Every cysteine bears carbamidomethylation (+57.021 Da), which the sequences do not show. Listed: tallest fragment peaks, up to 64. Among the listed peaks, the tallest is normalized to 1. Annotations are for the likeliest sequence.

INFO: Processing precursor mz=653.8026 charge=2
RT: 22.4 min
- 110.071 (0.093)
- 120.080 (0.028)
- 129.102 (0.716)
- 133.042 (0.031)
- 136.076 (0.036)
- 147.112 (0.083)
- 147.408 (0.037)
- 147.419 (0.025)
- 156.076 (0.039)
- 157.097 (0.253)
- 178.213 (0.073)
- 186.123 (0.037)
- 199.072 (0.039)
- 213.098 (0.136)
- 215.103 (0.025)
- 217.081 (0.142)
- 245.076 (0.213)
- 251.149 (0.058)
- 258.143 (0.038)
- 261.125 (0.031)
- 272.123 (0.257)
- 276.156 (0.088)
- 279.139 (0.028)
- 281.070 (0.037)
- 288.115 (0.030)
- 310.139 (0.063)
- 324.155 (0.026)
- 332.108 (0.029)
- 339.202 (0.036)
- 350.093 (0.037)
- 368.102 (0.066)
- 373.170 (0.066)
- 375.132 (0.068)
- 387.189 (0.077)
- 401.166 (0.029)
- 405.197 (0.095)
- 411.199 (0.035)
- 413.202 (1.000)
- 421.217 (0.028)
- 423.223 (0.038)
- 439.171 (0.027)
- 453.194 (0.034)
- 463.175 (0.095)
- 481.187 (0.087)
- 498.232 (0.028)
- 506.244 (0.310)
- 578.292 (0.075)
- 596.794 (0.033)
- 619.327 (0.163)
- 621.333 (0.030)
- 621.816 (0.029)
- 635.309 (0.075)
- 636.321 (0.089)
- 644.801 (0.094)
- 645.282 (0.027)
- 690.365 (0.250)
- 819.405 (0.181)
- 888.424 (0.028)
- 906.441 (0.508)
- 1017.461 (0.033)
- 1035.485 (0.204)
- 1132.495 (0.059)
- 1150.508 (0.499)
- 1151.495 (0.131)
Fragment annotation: {"y1+": 147.112, "y2+": 276.156, "y3+": 405.197, "y4+": 506.244, "y5+": 619.327, "y6+": 690.365, "y7+": 819.405, "y8+": 906.441, "y9+": 1035.485, "y10+": 1150.508, "b2+": 157.097, "b3+": 272.123, "b4+": 401.166, "y2-H2O+": 258.143, "y3-H2O+": 387.189, "y8-H2O+": 888.424, "y9-H2O+": 1017.461, "y10-H2O+": 1132.495, "a2+": 129.102, "a4+": 373.170, "p-H2O++": 644.801, "internal ES-H2O": 199.072, "internal VD": 215.103, "internal ES": 217.081, "internal DE": 245.076, "internal SEA": 288.115, "internal DES": 332.108, "y10+ iso1": 1151.495}
ID: GVDESEALTEEK
Est. probability: 99%
Modified residues: none
Share of listed intensity explained: 63%
Bond coverage: 10 of 11
Order not fixed by the main ion series: G1-V2

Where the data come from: Sample conditions: run type: standard; material: synthetic tryptic peptide pool. How were the spectra acquired? On Orbitrap Fusion ETD, using HCD. Material: synthetic peptides.